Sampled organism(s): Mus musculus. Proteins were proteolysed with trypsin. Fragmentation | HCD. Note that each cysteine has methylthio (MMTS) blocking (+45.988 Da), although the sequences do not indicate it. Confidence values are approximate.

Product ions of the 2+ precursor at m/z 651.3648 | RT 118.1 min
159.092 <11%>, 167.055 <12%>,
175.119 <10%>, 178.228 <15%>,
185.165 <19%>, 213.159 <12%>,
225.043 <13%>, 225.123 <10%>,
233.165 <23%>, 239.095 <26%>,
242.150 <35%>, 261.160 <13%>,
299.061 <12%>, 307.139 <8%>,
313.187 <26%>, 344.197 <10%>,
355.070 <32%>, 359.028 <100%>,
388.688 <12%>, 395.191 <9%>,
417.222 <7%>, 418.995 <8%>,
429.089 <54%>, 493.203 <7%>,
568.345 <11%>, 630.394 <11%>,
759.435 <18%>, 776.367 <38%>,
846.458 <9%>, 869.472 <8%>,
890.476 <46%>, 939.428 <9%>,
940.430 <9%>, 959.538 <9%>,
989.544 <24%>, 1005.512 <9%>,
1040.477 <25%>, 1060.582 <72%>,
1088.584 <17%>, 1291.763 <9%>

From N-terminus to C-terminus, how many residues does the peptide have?
Length: 11 residues.

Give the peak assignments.
175.12 y1, 225.12 b2-NH3, 242.15 b2, 313.19 b3, 630.39 y5, 759.44 y6, 890.48 y7, 989.54 y8, 1060.58 y9

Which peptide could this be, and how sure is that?
LQAVMETLIQR
Chance of being right: 99%

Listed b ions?
b2 and b3.

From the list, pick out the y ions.
y1, y5, y6, y7, y8 and y9.